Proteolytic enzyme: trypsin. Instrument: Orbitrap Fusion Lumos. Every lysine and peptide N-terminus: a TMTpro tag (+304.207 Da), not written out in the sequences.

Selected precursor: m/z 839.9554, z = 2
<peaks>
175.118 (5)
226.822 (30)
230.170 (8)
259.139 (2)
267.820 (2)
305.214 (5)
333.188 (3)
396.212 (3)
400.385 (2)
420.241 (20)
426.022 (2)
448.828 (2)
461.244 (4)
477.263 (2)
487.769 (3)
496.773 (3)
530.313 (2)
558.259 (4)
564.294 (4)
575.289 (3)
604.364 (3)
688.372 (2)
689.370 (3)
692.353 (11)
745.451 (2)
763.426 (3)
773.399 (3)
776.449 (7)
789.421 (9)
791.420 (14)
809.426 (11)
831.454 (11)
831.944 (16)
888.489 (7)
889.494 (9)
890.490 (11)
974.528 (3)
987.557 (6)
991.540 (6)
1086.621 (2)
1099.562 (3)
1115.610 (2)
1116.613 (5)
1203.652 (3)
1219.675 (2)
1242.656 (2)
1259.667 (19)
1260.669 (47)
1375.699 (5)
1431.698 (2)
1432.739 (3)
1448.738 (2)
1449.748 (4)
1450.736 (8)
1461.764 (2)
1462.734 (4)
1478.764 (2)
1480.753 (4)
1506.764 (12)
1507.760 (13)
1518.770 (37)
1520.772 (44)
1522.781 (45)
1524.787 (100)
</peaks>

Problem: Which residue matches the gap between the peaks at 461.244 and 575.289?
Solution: Gap 114.045: asparagine (N), residue mass 114.043.

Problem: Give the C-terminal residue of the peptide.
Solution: It is arginine (R).

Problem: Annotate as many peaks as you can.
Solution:
b1: 420.241
y12: 1259.667
b5: 791.420
b4: 692.353
b6: 890.490
y7: 789.421
y8: 888.489
b7: 991.540
y9: 987.557
y1: 175.118
tag ion: 305.214
y5-NH3: 558.259
y4: 461.244
b3: 564.294
a5: 763.426
y3: 333.188
y5: 575.289
y10: 1115.610
y2-NH3: 259.139
y6: 688.372
b2: 477.263

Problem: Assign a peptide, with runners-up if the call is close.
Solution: DGSQVVTLNQGTR - confident

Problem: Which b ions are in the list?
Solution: b1, b2, b3, b4, b5, b6 and b7.